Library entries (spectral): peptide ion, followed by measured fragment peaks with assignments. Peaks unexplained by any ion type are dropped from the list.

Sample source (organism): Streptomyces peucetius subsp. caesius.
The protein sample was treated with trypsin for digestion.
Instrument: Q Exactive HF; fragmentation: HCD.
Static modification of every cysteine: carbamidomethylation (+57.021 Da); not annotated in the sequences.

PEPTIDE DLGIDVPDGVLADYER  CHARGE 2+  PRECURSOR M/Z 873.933
1) mz[1134.54]=1000 <y10>
2) mz[286.14]=513 <b3>
3) mz[922.46]=331 <y8>
4) mz[229.12]=264 <b2>
5) mz[201.12]=252 <a2>
6) mz[1348.64]=168 <y12>
7) mz[467.22]=167 <y3>
8) mz[175.12]=101 <y1>
9) mz[1233.60]=94 <y11>
10) mz[399.22]=93 <b4>
11) mz[143.12]=90 <internal LG-CO>
12) mz[766.37]=81 <y6>
13) mz[371.23]=81 <a4>
14) mz[514.25]=77 <b5>
15) mz[653.29]=57 <y5>
16) mz[613.32]=54 <b6>
17) mz[171.11]=41 <internal LG>
18) mz[1037.48]=39 <y9>
19) mz[496.24]=35 <b5-H2O>
20) mz[582.25]=34 <y4>
21) mz[385.21]=30 <internal GIDV>
22) mz[1518.73]=29 <y14>
23) mz[268.13]=28 <b3-H2O>
Probability correct: 99%

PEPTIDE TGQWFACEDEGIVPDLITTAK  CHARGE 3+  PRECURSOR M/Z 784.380
1) mz[858.49]=1000 <y8>
2) mz[429.75]=364 <y8++>
3) mz[420.25]=278 <y4>
4) mz[326.17]=274 <internal PDL>
5) mz[957.57]=260 <y9>
6) mz[213.09]=215 <internal PD>
7) mz[646.41]=191 <y6>
8) mz[761.45]=147 <y7>
9) mz[1281.48]=142 <b11>
10) mz[287.13]=128 <b3>
11) mz[439.26]=106 <internal PDLI>
12) mz[620.28]=86 <b5>
13) mz[533.33]=85 <y5>
14) mz[691.32]=85 <b6>
15) mz[473.22]=84 <b4>
16) mz[185.09]=75 <internal PD-CO>
17) mz[319.20]=75 <y3>
18) mz[218.15]=73 <y2>
19) mz[1095.42]=66 <b9>
Probability correct: 99%

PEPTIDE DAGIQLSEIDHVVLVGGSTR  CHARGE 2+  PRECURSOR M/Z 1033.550
1) mz[244.09]=1000 <b3>
2) mz[477.24]=934 <y5>
3) mz[1468.78]=849 <y14>
4) mz[1024.59]=758 <y10>
5) mz[1139.62]=667 <y11>
6) mz[788.46]=574 <y8>
7) mz[357.18]=543 <b4>
8) mz[576.31]=480 <y6>
9) mz[689.40]=467 <y7>
10) mz[1581.86]=449 <y15>
11) mz[329.18]=442 <a4>
12) mz[1252.70]=418 <y12>
13) mz[887.53]=372 <y9>
14) mz[242.15]=310 <internal IQ>
15) mz[175.12]=272 <y1>
16) mz[1709.89]=251 <y16>
17) mz[485.23]=250 <b5>
18) mz[1179.56]=240 <b11>
19) mz[1381.73]=235 <y13>
20) mz[187.07]=220 <b2>
21) mz[1377.69]=209 <b13>
22) mz[143.12]=206 <internal GI-CO>
23) mz[1692.89]=191 <y16-NH3>
24) mz[1589.85]=176 <b15>
25) mz[598.32]=162 <b6>
26) mz[1278.62]=151 <b12>
27) mz[159.08]=140 <a2>
28) mz[1490.78]=130 <b14>
29) mz[1450.77]=125 <y14-H2O>
30) mz[299.17]=115 <internal GIQ>
31) mz[1025.04]=106 <parent-NH3++>
32) mz[171.11]=103 <internal GI>
Probability correct: 99%